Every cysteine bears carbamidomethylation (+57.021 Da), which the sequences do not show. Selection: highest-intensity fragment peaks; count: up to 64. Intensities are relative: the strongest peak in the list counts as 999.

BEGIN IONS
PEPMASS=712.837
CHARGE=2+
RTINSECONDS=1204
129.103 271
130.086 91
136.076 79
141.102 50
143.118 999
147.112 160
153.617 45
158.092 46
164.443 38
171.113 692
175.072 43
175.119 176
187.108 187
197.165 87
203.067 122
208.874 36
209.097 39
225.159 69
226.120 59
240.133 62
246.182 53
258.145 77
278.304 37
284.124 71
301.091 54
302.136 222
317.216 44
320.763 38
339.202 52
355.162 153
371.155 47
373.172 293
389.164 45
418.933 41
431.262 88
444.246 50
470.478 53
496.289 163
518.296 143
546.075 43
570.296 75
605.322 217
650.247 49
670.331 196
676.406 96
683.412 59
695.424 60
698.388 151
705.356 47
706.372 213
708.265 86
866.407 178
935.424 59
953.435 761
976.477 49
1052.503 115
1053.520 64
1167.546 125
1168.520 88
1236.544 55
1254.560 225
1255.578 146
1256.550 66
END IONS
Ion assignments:
129.103  y1-H2O
130.086  y1-NH3
143.118  a2
147.112  y1
171.113  b2
175.072  internal SS
187.108  internal VS
203.067  internal SD
240.133  b3-H2O
246.182  y2
258.145  b3
284.124  internal VSD-H2O
302.136  internal VSD
317.216  y3
355.162  b4-H2O
373.172  b4
389.164  internal SDVS
431.262  y4
518.296  y5
605.322  y6
706.372  y7
866.407  y8
935.424  y9-H2O
953.435  y9
1052.503  y10
1167.546  y11
1236.544  y12-H2O
1254.560  y12
Candidate: AVSDVSCTSSNAVK, 0.99
Molecular formula: C56H97N17O24S | Share of listed intensity explained: 69% | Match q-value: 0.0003 | Neutral mass: 1423.659 Da | Order not shown by the fragments: A1-V2

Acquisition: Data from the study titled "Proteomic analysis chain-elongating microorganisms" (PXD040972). Conditions of this sample: organism: Clostridium kluyveri-dominated enrichment culture; material: cell pellet; medium: mineral medium. Proteins were digested with trypsin. How were the spectra acquired? On Q Exactive, using HCD.